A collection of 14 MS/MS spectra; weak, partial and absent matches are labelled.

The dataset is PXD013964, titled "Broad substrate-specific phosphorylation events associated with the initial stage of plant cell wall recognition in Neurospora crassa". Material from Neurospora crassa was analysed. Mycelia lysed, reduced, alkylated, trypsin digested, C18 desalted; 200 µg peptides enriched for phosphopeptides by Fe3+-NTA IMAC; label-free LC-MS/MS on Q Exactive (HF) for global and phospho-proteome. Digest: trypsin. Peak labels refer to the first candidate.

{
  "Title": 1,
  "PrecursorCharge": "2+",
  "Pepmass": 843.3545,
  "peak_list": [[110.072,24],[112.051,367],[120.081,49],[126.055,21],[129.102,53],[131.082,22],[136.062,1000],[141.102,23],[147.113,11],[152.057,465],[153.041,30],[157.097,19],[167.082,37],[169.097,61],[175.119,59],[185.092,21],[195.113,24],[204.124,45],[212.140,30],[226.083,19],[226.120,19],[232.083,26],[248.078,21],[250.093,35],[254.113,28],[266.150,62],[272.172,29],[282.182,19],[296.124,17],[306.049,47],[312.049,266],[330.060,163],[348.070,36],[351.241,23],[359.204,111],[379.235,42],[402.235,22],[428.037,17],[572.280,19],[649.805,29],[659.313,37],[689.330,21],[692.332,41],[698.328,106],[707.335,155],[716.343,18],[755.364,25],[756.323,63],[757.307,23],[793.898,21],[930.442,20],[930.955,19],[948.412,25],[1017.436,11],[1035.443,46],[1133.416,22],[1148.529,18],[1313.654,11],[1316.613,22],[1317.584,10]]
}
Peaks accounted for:
- y1, 175.119
- b3-H2O, 254.113
- y3, 359.204
- y6-H3PO4, 572.280
- y7-H3PO4, 659.313
- y15-H3PO4^2+, 707.335
- y15^2+, 756.323
- y10-H3PO4, 948.412
- y11-H3PO4, 1035.443
- y11, 1133.416
- y12-H3PO4, 1148.529
- y14-H3PO4, 1316.613
Sequence: SSPPALSSSDSGSS(+79.97)PSR
Probability: 65%
Other contenders: SSPPALSSSDSGS(+79.97)SPSR (15%); SSPPALSSSDS(+79.97)GSSPSR (5%)
Too few site-determining ions to place the modification firmly.
Protein match: ATP-dependent (S)-NAD(P)H-hydrate dehydratase (NCU02513, Q7SHU9)
Precursor neutral mass: 1684.694 Da

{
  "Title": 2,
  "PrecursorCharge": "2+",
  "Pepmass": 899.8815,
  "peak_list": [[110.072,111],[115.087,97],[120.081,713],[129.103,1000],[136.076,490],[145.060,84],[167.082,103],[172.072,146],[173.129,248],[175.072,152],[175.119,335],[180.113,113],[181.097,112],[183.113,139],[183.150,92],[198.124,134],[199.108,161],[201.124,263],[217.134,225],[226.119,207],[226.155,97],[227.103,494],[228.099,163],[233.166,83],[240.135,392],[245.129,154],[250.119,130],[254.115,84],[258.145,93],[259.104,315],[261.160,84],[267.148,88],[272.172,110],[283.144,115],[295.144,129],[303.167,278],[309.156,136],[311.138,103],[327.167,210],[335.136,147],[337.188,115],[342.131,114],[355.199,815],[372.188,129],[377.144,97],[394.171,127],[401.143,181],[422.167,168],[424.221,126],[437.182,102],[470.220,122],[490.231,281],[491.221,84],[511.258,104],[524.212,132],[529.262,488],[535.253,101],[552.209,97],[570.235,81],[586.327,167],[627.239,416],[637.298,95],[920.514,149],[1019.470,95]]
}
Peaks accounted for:
- imm(F), 120.081
- imm(Y), 136.076
- a2, 173.129
- y2-H3PO4, 175.072
- b2-H2O, 183.113
- b2, 201.124
- b3-H2O, 240.135
- b3, 258.145
- internal-SGN, 259.104
- y3-H3PO4, 303.167
- internal-GNY, 335.136
- internal-PEK-H2O, 337.188
- internal-DPE, 342.131
- internal-PEK, 355.199
- b4, 372.188
- y3, 401.143
- internal-SGNY, 422.167
- y5-H3PO4, 529.262
- b5, 535.253
- y5, 627.239
- y9-H3PO4, 1019.470
Sequence: LSGNYFFLDDPEKSS(+79.97)
Probability: 65%
Other contenders: LSGNYFFLDDPEKS(+79.97)S (35%)
Too few site-determining ions to place the modification firmly.
Protein match: Translation initiation factor RLI1 (NCU03061, Q7SD02)
Precursor neutral mass: 1797.748 Da

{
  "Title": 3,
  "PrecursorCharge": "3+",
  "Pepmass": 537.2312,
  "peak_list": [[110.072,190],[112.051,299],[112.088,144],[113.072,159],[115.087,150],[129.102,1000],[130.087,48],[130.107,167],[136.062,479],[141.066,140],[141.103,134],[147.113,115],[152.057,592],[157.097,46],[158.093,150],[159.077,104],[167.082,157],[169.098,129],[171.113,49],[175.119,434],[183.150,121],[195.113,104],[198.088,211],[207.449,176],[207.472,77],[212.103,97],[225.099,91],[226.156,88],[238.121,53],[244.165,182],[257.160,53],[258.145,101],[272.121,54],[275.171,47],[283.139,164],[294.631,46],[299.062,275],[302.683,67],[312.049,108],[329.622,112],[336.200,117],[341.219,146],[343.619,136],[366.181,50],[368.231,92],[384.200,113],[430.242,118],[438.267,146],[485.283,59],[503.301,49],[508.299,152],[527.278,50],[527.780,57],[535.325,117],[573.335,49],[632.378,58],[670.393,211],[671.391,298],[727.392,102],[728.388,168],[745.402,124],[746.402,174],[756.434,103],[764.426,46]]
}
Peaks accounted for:
- imm(H), 110.072
- y1-H2O, 129.102
- y1-NH3, 130.087
- y1-H2O M+1, 130.107
- y1, 147.113
- y3^2+, 171.113
- b2, 225.099
- y2-H2O, 226.156
- y2, 244.165
- y3, 341.219
- b6-H3PO4^2+, 343.619
- y4, 438.267
- y5, 535.325
- y6, 632.378
Sequence: SHS(+79.97)QS(+79.97)PPPPPPPPK
Probability: 75%
Other contenders: S(+79.97)HSQS(+79.97)PPPPPPPPK (10%)
Too few site-determining ions to place the modification firmly.
Protein match: DNAJ domain-containing protein (NCU00170, Q7RXN8)
Precursor neutral mass: 1608.672 Da

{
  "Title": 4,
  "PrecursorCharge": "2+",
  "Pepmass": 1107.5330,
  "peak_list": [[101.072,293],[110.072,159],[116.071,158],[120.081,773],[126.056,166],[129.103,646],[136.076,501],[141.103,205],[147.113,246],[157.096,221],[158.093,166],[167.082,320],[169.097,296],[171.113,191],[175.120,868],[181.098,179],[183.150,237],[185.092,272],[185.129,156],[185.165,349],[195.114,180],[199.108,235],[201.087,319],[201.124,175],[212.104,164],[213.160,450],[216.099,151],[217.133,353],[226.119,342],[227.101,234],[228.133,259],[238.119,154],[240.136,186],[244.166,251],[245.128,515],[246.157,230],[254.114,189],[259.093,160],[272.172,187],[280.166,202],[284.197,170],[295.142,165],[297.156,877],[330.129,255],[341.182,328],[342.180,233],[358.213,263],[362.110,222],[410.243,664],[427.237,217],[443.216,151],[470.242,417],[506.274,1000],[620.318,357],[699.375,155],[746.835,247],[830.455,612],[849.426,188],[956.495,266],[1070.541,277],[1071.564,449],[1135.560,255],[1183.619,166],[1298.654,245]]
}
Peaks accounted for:
- imm(Y), 136.076
- y1-NH3, 158.093
- y1, 175.120
- a2, 185.165
- b2, 213.160
- y2, 246.157
- b3, 284.197
- internal-AEE, 330.129
- internal-LAEE, 443.216
- y4, 506.274
- y5, 620.318
- y7, 830.455
- y9-H3PO4, 956.495
- y10-H3PO4, 1070.541
- y11-H3PO4, 1183.619
- y12-H3PO4, 1298.654
Sequence: VLAEEYLDINGS(+79.97)PINPYAR
Probability: 99%
Cleavages seen: 7 of 18
Protein match: V-type proton ATPase subunit B (vma-2, P11593)
Precursor neutral mass: 2213.051 Da

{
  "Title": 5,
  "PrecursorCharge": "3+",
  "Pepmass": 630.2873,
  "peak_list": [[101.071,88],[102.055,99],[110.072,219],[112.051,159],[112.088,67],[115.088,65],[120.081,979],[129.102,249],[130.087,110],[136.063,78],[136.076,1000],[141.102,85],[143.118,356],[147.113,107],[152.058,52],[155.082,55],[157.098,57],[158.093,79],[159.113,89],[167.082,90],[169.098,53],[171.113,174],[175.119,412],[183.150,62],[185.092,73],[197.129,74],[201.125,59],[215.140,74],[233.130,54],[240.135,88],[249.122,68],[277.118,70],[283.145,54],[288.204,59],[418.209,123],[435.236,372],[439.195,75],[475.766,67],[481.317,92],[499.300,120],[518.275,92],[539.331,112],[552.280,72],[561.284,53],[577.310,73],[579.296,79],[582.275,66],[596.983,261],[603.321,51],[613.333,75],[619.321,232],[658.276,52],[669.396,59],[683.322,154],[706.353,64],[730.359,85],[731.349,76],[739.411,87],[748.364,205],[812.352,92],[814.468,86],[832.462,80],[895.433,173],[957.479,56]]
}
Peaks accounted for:
- imm(E), 102.055
- imm(R-NH3), 112.088
- imm(F), 120.081
- imm(Y), 136.076
- internal-AV-CO, 143.118
- y1-NH3, 158.093
- internal-AV, 171.113
- y1, 175.119
- internal-FE-CO, 249.122
- internal-FE, 277.118
- y3-NH3, 418.209
- y3, 435.236
- b5-H3PO4, 481.317
- y4-CH4SO, 518.275
- b5-H2O, 561.284
- b5, 579.296
- y4, 582.275
- y5-CH4SO, 619.321
- b7-H3PO4, 669.396
- y5, 683.322
- y6-CH4SO, 748.364
- y6, 812.352
- b8-H3PO4, 832.462
- y7-CH4SO, 895.433
Sequence: KIS(+79.97)AVSTYFETM(+15.99)PYR
Probability: 85%
Other contenders: KISAVS(+79.97)TYFETM(+15.99)PYR (5%); KISAVST(+79.97)YFETM(+15.99)PYR (5%)
Too few site-determining ions to place the modification firmly.
Cleavages seen: 6 of 14
Protein match: Serine hydroxymethyltransferase, cytosolic (for, P34898)
Precursor neutral mass: 1887.840 Da

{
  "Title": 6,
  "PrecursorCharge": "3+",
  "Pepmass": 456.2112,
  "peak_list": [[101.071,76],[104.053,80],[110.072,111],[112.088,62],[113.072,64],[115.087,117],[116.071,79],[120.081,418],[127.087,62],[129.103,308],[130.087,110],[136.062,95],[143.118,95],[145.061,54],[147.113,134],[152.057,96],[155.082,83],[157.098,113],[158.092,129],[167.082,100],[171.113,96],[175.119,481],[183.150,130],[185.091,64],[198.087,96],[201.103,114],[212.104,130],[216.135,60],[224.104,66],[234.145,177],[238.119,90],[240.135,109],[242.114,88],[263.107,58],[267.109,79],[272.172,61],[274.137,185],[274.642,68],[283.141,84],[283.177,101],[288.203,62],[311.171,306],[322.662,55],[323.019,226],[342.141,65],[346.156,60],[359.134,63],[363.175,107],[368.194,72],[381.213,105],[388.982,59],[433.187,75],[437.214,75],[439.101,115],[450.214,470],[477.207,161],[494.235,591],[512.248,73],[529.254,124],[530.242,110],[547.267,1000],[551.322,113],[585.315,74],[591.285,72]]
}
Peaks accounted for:
- imm(Q), 101.071
- imm(M), 104.053
- imm(R-NH3), 112.088
- b2, 145.061
- y1-NH3, 158.092
- y1, 175.119
- internal-PSG-H2O, 224.104
- internal-PSG, 242.114
- y5^2+, 274.137
- b4-H3PO4, 342.141
- y3-NH3, 346.156
- y4-NH3, 433.187
- y4, 450.214
- b6-H3PO4, 512.248
- y5-H2O, 529.254
- y5-NH3, 530.242
- y5, 547.267
Sequence: GSS(+79.97)QLGPLPSGMR
Probability: 85%
Other contenders: GS(+79.97)SQLGPLPSGMR (10%)
Too few site-determining ions to place the modification firmly.
Cleavages seen: 4 of 12
Protein match: Meiotically up-regulated 72 protein (NCU09079, V5IPY0)
Precursor neutral mass: 1365.612 Da

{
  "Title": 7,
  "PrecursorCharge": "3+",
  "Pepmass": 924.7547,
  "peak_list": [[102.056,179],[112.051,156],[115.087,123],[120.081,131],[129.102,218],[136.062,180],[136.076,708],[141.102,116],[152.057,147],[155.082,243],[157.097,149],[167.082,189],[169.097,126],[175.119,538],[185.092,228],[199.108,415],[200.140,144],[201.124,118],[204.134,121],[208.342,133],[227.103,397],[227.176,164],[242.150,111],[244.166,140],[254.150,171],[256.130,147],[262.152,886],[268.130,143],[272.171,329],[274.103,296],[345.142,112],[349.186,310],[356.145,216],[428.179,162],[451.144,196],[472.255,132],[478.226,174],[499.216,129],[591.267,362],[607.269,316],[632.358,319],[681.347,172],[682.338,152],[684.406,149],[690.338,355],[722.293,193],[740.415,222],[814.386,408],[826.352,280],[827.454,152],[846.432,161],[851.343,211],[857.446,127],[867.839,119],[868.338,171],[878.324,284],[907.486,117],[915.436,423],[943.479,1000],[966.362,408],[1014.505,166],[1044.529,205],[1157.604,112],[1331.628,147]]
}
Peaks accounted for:
- y1, 175.119
- y6, 591.267
- y7, 690.338
- y9, 846.432
- y10, 943.479
- y11, 1044.529
- y12, 1157.604
Sequence: GLPTHGSGGGGGGGSGS(+79.97)PSALTPGVVGGGMNR
Probability: 20%
Other contenders: GLPTHGS(+79.97)GGGGGGGSGSPSALTPGVVGGGMNR (15%); GLPTHGSGGGGGGGSGSPS(+79.97)ALTPGVVGGGMNR (10%); GLPT(+79.97)HGSGGGGGGGSGSPSALTPGVVGGGMNR (10%)
Too few site-determining ions to place the modification firmly.
Precursor neutral mass: 2771.242 Da

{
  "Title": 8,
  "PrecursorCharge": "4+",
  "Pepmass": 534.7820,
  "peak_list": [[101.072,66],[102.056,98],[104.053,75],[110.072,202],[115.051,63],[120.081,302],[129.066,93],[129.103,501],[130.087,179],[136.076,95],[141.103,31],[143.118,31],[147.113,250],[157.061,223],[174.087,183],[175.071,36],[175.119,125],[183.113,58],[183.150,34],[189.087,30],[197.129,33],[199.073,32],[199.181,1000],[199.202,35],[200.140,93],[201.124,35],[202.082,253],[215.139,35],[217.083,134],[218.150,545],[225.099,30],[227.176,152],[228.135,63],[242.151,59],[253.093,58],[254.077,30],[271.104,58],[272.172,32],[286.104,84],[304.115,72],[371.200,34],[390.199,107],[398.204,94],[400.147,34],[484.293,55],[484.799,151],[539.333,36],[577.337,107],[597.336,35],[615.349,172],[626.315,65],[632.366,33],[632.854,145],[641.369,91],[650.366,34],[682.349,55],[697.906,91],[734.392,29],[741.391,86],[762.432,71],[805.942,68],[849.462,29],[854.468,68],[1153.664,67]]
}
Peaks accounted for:
- imm(Q), 101.072
- imm(E), 102.056
- y1-H2O, 129.103
- y1-NH3, 130.087
- y1, 147.113
- internal-SS-H2O, 157.061
- internal-NS-CO, 174.087
- internal-SS, 175.071
- internal-SE-CO, 189.087
- internal-SE-H2O, 199.073
- a2, 199.181
- y2-H2O, 200.140
- y2-NH3, 201.124
- internal-NS, 202.082
- internal-SE, 217.083
- y2, 218.150
- b2, 227.176
- internal-IN, 228.135
- internal-IQ, 242.151
- internal-SSE-H2O, 286.104
- internal-SSE, 304.115
- y4, 390.199
- internal-PKGD, 398.204
- y9-H3PO4^2+, 484.293
- y11-H3PO4^2+, 577.337
- y6-H2O, 597.336
- y6, 615.349
- y12-H3PO4^2+, 641.369
- y13-H3PO4^2+, 697.906
- y14-H3PO4^2+, 762.432
- y15-H3PO4^2+, 805.942
- y16-H3PO4^2+, 849.462
- y11-H3PO4, 1153.664
Sequence: LINSSEIQSVLRT(+79.97)PKGDAK
Probability: 75%
Other contenders: LINSSEIQS(+79.97)VLRTPKGDAK (20%)
Too few site-determining ions to place the modification firmly.
Protein match: 60S ribosomal protein L4-A (NCU03757, Q1K7B7)
Precursor neutral mass: 2135.099 Da

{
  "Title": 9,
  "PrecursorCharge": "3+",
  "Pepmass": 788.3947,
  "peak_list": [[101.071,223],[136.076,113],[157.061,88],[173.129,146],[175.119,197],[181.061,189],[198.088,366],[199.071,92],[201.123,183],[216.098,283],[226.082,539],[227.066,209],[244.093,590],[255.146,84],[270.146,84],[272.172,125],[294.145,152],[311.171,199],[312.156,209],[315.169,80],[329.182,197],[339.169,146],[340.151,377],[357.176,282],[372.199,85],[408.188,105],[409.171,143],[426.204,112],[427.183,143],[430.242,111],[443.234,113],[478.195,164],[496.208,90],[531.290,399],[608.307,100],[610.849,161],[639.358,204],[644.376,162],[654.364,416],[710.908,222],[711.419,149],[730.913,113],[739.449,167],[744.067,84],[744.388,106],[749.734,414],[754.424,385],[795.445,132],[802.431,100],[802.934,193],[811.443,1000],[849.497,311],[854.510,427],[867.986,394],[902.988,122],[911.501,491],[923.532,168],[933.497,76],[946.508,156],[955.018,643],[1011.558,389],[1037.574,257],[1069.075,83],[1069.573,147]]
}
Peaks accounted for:
- a1, 101.071
- internal-LS-CO, 173.129
- y1, 175.119
- internal-LS, 201.123
- a2, 216.098
- b2-H2O, 226.082
- b2-NH3, 227.066
- b2, 244.093
- internal-SIN, 315.169
- a3, 329.182
- b3-H2O, 339.169
- b3-NH3, 340.151
- b3, 357.176
- y4-H3PO4, 372.199
- b4-H2O, 426.204
- b4-NH3, 427.183
- y5-H3PO4, 443.234
- y12-H3PO4^2+, 610.849
- y7-H3PO4, 639.358
- y13-H3PO4^2+, 654.364
- y14-H3PO4^2+, 710.908
- y15-H3PO4^2+, 754.424
- y16-H3PO4^2+, 811.443
- y9-H3PO4, 849.497
- y17-H3PO4^2+, 867.986
- b17-H2O^2+, 902.988
- y18-H3PO4^2+, 911.501
- y19-H3PO4^2+, 955.018
- y20-H3PO4^2+, 1011.558
- y21-H3PO4^2+, 1069.075
- y21-H3PO4^2+ M+1, 1069.573
Sequence: QDLSSINSISSQRPLPVAGAS(+79.97)R
Probability: 99%
Cleavages seen: 3 of 21
Protein match: General negative regulator of transcription subunit 4 (NCU04073, Q7RZE6)
Precursor neutral mass: 2362.162 Da

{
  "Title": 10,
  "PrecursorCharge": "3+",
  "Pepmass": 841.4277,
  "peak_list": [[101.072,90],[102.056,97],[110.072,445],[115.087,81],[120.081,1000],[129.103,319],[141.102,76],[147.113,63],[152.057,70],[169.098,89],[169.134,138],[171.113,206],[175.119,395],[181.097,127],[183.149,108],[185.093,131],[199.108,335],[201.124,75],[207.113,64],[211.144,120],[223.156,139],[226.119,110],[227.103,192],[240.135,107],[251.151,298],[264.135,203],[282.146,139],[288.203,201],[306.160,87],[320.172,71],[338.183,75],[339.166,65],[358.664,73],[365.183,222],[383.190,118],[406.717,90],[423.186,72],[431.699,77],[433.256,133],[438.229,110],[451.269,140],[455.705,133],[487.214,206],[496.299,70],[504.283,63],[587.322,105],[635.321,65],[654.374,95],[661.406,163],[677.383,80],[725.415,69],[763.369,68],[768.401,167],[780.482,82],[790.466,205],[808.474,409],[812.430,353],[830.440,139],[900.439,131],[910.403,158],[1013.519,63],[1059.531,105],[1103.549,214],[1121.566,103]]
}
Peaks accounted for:
- imm(Q), 101.072
- imm(E), 102.056
- imm(H), 110.072
- imm(F), 120.081
- internal-IG, 171.113
- y1, 175.119
- internal-PT-H2O, 181.097
- internal-LP-CO, 183.149
- internal-PT, 199.108
- internal-LS, 201.124
- internal-LP, 211.144
- a2, 223.156
- internal-PQ, 226.119
- b2, 251.151
- y2, 288.203
- b3-H2O, 320.172
- b3, 338.183
- y7-H3PO4^2+, 406.717
- b4-H2O, 433.256
- b4, 451.269
- y7^2+, 455.705
- y4, 504.283
- y5-H3PO4, 587.322
- b6, 661.406
- a7, 780.482
- b7-H2O, 790.466
- b7, 808.474
- y7-H3PO4, 812.430
- y7, 910.403
- y10-H3PO4, 1103.549
Sequence: HLSLPLFPTTTIGSFPQT(+79.97)SEIR
Probability: 85%
Other contenders: HLSLPLFPTTTIGSFPQTS(+79.97)EIR (10%)
Too few site-determining ions to place the modification firmly.
Cleavages seen: 9 of 21
Protein match: 5-methyltetrahydropteroyltriglutamate--homocysteine S-methyltransferase (met-8, Q1K5P6)
Precursor neutral mass: 2521.261 Da

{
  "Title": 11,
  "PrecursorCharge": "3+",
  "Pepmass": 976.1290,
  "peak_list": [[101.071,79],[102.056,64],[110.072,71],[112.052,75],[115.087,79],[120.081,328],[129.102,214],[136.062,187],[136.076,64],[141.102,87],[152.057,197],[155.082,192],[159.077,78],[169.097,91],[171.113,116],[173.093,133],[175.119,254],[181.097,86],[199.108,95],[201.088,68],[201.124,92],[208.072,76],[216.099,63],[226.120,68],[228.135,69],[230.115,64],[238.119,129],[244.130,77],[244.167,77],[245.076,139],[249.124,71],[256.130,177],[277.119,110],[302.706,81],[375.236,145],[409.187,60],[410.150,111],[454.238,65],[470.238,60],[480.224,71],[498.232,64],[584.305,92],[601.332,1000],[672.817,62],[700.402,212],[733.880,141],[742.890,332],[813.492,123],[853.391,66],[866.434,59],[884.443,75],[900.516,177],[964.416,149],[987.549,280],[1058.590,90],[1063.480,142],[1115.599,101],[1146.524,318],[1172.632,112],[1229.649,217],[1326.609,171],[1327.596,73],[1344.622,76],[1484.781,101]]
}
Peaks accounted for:
- imm(Q), 101.071
- imm(E), 102.056
- imm(F), 120.081
- internal-PG, 155.082
- internal-GT, 159.077
- internal-PT-CO, 171.113
- y1, 175.119
- internal-PT-H2O, 181.097
- internal-PT, 199.108
- internal-SL, 201.124
- internal-GTG, 216.099
- internal-TQ, 230.115
- internal-TPG-H2O, 238.119
- y4-NH3^2+, 244.130
- internal-TPG, 256.130
- y3, 375.236
- y5-NH3, 584.305
- y5, 601.332
- b13-H3PO4^2+, 672.817
- y6, 700.402
- y16-H2O^2+, 733.880
- y16^2+, 742.890
- y7, 813.492
- y8, 900.516
- b9, 964.416
- y9, 987.549
- y10, 1058.590
- b10, 1063.480
- y11, 1115.599
- b11-H3PO4, 1146.524
- y12, 1172.632
- y13, 1229.649
- b13-H3PO4, 1344.622
- y16, 1484.781
Sequence: GSGTQFDRDVT(+79.97)PTPGTGGGASSLVPESIR
Probability: 70%
Other contenders: GSGTQFDRDVTPT(+79.97)PGTGGGASSLVPESIR (20%)
Too few site-determining ions to place the modification firmly.
Protein match: Protein YOP1 (NCU05521, V5ILG0)
Precursor neutral mass: 2925.365 Da

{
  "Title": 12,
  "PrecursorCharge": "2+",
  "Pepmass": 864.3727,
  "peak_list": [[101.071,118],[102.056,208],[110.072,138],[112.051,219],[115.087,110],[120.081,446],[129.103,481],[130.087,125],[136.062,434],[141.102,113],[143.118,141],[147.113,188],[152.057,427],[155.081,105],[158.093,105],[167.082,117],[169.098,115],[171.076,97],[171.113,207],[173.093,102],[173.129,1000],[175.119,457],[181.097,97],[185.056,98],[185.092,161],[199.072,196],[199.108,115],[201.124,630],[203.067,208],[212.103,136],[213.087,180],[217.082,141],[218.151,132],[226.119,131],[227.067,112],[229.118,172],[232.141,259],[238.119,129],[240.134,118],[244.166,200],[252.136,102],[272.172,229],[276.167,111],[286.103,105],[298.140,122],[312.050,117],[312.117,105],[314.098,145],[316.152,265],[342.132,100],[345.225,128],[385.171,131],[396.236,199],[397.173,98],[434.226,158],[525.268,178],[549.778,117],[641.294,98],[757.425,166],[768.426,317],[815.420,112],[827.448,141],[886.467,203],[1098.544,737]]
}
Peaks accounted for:
- imm(E), 102.056
- y1-NH3, 158.093
- a2, 173.129
- y1, 175.119
- b2, 201.124
- y2, 232.141
- b3-H2O, 298.140
- b3, 316.152
- internal-EPD, 342.132
- y3, 345.225
- b4-H2O, 385.171
- y10-H3PO4^2+, 549.778
- y7-H3PO4, 757.425
- y8-H3PO4, 886.467
- y10-H3PO4, 1098.544
Sequence: SLDSEPDETES(+79.97)LLGR
Probability: 60%
Other contenders: SLDSEPDET(+79.97)ESLLGR (35%)
Too few site-determining ions to place the modification firmly.
Protein match: Calcium permease (NCU05360, Q1K8L3)
Precursor neutral mass: 1726.731 Da

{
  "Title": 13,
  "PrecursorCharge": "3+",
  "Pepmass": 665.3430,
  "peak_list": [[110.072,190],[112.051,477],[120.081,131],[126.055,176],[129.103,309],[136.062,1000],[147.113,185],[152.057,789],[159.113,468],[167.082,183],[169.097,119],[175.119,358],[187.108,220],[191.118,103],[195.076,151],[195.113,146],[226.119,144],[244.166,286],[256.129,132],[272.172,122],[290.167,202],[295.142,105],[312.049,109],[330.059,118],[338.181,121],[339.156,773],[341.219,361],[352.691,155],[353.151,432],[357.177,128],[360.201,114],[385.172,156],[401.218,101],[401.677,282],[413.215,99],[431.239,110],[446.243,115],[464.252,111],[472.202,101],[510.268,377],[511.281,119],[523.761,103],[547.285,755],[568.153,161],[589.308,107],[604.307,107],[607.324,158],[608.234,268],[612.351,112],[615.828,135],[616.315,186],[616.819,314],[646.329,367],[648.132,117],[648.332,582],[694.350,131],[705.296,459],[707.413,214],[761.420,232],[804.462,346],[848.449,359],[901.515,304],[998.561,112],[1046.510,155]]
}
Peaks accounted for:
- y1-H2O, 129.103
- y1, 147.113
- b2-NH3, 169.097
- y2, 244.166
- b3-NH3, 256.129
- y3, 341.219
- b8-H3PO4^2+, 352.691
- b7^2+, 353.151
- b9-H3PO4^2+, 401.218
- b8^2+, 401.677
- b5-H3PO4, 413.215
- internal-PPPAT, 464.252
- b6-H3PO4, 510.268
- b7-H3PO4, 607.324
- b7, 705.296
- y7, 707.413
- y8, 804.462
- y9, 901.515
- y10, 998.561
Sequence: KGSAS(+79.97)PPPPPPPPPPATPPK
Probability: 90%
Other contenders: KGS(+79.97)ASPPPPPPPPPPATPPK (5%)
Too few site-determining ions to place the modification firmly.
Cleavages seen: 9 of 19
Protein match: Thioesterase (NCU05244, Q7S8U1)
Precursor neutral mass: 1993.007 Da

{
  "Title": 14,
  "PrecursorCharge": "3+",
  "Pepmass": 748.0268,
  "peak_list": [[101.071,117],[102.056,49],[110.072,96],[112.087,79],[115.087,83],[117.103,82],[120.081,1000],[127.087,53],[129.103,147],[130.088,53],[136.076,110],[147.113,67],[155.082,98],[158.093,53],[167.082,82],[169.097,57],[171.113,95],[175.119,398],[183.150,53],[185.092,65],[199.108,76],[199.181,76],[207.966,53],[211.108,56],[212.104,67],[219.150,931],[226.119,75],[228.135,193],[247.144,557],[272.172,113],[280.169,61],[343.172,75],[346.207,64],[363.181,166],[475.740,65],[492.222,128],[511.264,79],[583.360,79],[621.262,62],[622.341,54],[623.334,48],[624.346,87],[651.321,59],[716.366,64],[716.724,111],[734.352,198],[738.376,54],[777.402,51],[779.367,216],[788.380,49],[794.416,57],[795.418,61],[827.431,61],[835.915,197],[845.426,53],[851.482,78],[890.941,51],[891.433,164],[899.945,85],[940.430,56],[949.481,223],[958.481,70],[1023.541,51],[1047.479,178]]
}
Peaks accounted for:
- imm(Q), 101.071
- imm(E), 102.056
- imm(R-NH3), 112.087
- imm(F), 120.081
- y1-NH3, 158.093
- internal-LG, 171.113
- y1, 175.119
- internal-PT, 199.108
- a2, 219.150
- internal-VQ, 228.135
- b2, 247.144
- internal-GER, 343.172
- b3, 346.207
- y3, 363.181
- y4, 492.222
- y5, 621.262
- y6, 734.352
- y14-H3PO4^2+, 779.367
- y15-H3PO4^2+, 835.915
- y16-H3PO4^2+, 899.945
- b16^2+, 940.430
- y17-H3PO4^2+, 949.481
- y9, 1047.479
Sequence: FVVQLGERVS(+79.97)PTDIEEGMR
Probability: 99%
Cleavages seen: 8 of 18
Protein match: 26S proteasome regulatory subunit 7 homolog (rpt-1, Q7SDQ8)
Precursor neutral mass: 2241.059 Da